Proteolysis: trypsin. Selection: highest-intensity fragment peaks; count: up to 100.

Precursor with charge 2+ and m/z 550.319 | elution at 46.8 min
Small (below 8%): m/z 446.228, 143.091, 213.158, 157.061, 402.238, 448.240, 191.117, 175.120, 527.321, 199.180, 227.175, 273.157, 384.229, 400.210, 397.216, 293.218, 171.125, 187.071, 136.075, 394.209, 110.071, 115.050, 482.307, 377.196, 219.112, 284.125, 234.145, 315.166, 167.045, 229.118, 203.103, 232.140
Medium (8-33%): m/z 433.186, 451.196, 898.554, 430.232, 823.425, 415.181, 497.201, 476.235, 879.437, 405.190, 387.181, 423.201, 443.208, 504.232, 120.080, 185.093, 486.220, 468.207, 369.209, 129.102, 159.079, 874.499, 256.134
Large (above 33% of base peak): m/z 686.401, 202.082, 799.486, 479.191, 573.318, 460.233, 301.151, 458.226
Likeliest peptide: SNVLLLPMGR (99%)
Mods: none
Bond coverage: 7 of 9
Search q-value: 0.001
Precursor neutral mass: 1098.623 Da
Order not fixed by the main ion series: S1-N2, P7-M8
Matched peaks:
* 175.12 = y1
* 199.18 = int LL-CO
* 202.08 = b2
* 213.16 = int VL
* 227.18 = int LL
* 232.14 = y2
* 273.16 = a3
* 284.13 = b3-NH3
* 301.15 = b3
* 443.21 = y4-NH3
* 460.23 = y4
* 527.32 = b5
* 573.32 = y5
* 686.40 = y6
* 799.49 = y7
* 898.55 = y8